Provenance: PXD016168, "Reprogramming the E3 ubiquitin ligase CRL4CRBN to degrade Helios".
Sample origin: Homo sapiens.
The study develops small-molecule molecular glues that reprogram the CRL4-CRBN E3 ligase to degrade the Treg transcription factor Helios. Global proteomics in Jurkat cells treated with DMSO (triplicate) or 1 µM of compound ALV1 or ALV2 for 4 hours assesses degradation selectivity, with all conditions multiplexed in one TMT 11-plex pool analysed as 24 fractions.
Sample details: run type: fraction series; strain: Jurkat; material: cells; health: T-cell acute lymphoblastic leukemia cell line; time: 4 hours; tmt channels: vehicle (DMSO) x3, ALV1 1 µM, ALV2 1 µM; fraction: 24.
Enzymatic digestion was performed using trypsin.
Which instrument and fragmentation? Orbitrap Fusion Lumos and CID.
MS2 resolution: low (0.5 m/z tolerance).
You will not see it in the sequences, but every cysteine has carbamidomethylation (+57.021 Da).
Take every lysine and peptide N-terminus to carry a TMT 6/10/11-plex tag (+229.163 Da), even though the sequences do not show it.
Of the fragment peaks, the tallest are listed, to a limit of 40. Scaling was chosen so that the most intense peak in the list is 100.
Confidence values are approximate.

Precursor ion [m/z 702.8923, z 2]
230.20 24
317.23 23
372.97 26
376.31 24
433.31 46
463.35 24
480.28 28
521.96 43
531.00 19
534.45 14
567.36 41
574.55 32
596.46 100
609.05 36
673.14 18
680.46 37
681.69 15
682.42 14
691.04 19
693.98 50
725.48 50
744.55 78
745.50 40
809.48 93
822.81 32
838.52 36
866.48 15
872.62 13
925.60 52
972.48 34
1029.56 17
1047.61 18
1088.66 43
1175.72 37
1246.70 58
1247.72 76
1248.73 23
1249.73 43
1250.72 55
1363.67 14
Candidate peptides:
1. SYSLEYGK (very high)
Modifications: only the fixed ones; Formula: C59[13C]8H103N11[15N]2O19; Calculated mass: 1403.7702 Da; Error: -0.1 ppm; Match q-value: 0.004; Protein: Adenine phosphoribosyltransferase (APRT, P07741); Protein positions: 100-107; Protein's organism: Homo sapiens; Cleavage: one end was not made by the enzyme; Residues the ladder does not order: none
Fragment assignments:
230.20 24 ?
317.23 23 b1
372.97 26 ?
376.31 24 y1
433.31 46 y2
463.35 24 y6^2+
480.28 28 b2
521.96 43 ?
531.00 19 ?
534.45 14 ?
567.36 41 b3
574.55 32 ?
596.46 100 y3
609.05 36 ?
673.14 18 ?
680.46 37 b4
681.69 15 ?
682.42 14 ?
691.04 19 ?
693.98 50 p-H2O^2+
725.48 50 y4
744.55 78 ?
745.50 40 ?
809.48 93 b5
822.81 32 ?
838.52 36 y5
866.48 15 ?
872.62 13 ?
925.60 52 y6
972.48 34 b6
1029.56 17 b7
1047.61 18 ?
1088.66 43 y7
1175.72 37 ?
1246.70 58 ?
1247.72 76 ?
1248.73 23 ?
1249.73 43 ?
1250.72 55 ?
1363.67 14 ?